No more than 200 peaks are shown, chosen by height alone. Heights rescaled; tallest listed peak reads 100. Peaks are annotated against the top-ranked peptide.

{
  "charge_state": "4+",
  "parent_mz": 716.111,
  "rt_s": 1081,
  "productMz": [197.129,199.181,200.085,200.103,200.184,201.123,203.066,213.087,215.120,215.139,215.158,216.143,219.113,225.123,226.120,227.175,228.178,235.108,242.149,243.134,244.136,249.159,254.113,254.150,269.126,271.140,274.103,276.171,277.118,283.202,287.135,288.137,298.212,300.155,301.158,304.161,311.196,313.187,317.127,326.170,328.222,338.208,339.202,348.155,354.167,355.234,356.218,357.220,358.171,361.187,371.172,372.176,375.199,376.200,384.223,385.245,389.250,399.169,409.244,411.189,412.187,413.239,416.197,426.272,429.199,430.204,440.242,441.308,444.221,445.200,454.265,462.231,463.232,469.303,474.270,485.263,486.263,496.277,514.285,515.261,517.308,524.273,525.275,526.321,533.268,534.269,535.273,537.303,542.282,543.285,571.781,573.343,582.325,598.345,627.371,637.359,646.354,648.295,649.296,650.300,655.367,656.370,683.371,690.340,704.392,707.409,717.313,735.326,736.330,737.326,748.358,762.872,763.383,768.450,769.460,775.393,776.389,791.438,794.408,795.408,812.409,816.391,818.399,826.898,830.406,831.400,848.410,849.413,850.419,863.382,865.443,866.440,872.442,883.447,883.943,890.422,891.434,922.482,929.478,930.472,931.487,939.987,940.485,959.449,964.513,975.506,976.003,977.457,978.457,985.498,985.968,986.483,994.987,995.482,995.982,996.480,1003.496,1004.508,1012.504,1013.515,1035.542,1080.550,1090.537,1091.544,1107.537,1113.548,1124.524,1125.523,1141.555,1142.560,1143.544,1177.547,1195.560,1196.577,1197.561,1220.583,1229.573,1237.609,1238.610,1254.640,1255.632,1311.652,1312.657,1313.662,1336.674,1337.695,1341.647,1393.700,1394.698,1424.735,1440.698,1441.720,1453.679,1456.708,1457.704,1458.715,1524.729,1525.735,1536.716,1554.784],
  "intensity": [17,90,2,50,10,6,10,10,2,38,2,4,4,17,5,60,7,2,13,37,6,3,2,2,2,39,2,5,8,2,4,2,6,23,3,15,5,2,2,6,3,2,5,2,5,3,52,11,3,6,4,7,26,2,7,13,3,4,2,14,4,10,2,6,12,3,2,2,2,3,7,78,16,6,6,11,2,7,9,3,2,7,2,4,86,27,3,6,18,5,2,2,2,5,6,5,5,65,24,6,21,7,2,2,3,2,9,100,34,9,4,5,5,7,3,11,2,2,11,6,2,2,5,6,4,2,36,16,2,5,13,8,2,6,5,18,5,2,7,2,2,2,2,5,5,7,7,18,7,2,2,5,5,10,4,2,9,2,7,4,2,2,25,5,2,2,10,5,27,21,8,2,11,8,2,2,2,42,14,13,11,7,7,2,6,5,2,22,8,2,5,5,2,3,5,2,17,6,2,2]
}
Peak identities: no ion series assigned
Proposed peptide: no reliable match

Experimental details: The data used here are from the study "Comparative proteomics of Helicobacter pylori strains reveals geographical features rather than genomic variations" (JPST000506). Experimental condition: organism: Helicobacter pylori. Proteolysis: trypsin.